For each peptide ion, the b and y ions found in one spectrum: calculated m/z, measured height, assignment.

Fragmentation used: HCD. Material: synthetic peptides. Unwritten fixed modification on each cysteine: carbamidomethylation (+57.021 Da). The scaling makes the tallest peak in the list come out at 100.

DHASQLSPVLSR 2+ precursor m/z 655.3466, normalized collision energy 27
175.119 5 y1
253.093 100 b2
262.151 6 y2
324.130 61 b3
375.235 5 y3
411.162 16 b4
474.303 1 y4
539.221 17 b5
571.356 26 y5
597.833 23 y11++
652.305 23 b6
658.388 48 y6
739.337 9 b7
771.472 33 y7
899.531 21 y8
935.458 4 b9
986.563 63 y9
1048.542 2 b10
1057.600 64 y10
1135.574 1 b11

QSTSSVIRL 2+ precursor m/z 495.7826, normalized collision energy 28
132.102 4 y1
216.098 21 b2
288.203 40 y2
294.197 1 y5++
317.146 4 b3
337.713 5 y6++
388.237 5 y7++
401.287 59 y3
430.235 28 b8++
500.355 62 y4
587.388 100 y5
674.420 84 y6
775.467 86 y7
862.499 35 y8

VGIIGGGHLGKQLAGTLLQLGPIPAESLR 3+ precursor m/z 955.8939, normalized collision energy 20
175.119 10 y1
504.278 5 y4
651.388 7 b14++
672.367 31 y6
730.423 13 b16++
782.956 5 y15++
785.452 7 y7
786.965 15 b17++
843.507 34 b18++
882.504 54 y8
907.536 52 b19++
939.526 100 y9
964.078 95 b20++
992.589 52 b21++
1052.610 25 y10
1097.657 17 b23++
1180.668 17 y11
1293.753 14 y12

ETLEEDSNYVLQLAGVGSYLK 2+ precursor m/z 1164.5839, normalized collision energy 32
147.113 16 y1
231.098 15 b2
260.197 22 y2
344.182 19 b3
423.260 13 y3
473.224 20 b4
567.314 98 y5
602.267 15 b5
666.382 19 y6
723.404 97 y7
794.441 100 y8
907.525 70 y9
1035.583 54 y10
1148.667 90 y11
1247.736 65 y12
1410.799 33 y13
1524.842 15 y14

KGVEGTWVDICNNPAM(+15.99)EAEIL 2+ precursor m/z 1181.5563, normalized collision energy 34
132.102 28 y1
186.124 23 b2
245.186 36 y2
285.192 50 b3
414.235 60 b4
471.256 34 b5
543.285 10 b10++
572.304 55 b6
680.322 15 b12++
737.343 31 b13++
758.383 84 b7
857.452 82 b8
972.479 100 b9
1085.563 68 b10

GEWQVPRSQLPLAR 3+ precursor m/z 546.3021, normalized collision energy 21
187.071 13 b2
228.650 3 y4++
373.151 10 b3
456.293 12 y4
470.788 2 y8++
501.209 6 b4
519.314 100 y9++
534.765 1 b9++
568.849 55 y10++
591.307 6 b10++
600.278 13 b5
632.878 71 y11++
725.917 74 y12++
784.468 1 y7
1181.606 1 b10

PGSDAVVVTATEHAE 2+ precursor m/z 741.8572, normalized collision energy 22
148.060 15 y1
219.098 6 y2
242.114 8 b3
356.156 15 y3
357.140 37 b4
428.178 26 b5
485.199 7 y4
527.246 91 b6
586.247 18 y5
626.314 70 b7
632.812 62 b13++
657.284 33 y6
668.331 66 b14++
725.383 58 b8
758.332 85 y7
826.430 16 b9
857.400 77 y8
897.468 11 b10
956.468 100 y9
1055.537 36 y10
1126.574 19 y11
1127.558 10 b12